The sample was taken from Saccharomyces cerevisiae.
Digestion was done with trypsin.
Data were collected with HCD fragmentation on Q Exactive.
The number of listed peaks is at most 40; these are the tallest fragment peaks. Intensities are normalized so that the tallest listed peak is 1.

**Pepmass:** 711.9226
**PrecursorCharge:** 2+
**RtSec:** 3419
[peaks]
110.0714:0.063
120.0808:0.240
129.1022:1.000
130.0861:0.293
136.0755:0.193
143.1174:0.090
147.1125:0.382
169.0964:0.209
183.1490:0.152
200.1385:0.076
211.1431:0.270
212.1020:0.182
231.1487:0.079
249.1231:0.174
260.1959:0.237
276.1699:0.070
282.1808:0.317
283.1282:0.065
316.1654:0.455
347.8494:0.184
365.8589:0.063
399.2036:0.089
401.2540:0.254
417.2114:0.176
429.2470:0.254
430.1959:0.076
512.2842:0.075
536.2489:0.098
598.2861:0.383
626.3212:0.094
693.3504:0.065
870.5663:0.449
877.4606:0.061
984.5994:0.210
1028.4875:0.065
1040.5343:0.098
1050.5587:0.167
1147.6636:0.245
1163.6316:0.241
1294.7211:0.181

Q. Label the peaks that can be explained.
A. 120.0808 (imm F) | 129.1022 (y(1)-H2O) | 130.0861 (y(1)-NH3) | 136.0755 (imm Y) | 147.1125 (y(1)) | 260.1959 (y(2)) | 276.1699 (b(2)) | 417.2114 (b(7)-NH3^2) | 536.2489 (b(4)-NH3) | 870.5663 (y(8)) | 984.5994 (y(9)) | 1050.5587 (b(9)) | 1147.6636 (y(10)) | 1163.6316 (b(10)) | 1294.7211 (y(11))

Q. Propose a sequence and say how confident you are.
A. KFYNPVTSLLLK
Confidence: very strong, 99%

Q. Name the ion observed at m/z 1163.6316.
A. m/z 1163.6316 is b(10): the first 10 residues (KFYNPVTSLL), charge 1+.

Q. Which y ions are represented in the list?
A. y1, y2, y8, y9, y10 and y11.

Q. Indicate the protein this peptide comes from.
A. Ribosome biogenesis protein BMS1 (BMS1, Q08965), residues 1013 to 1024.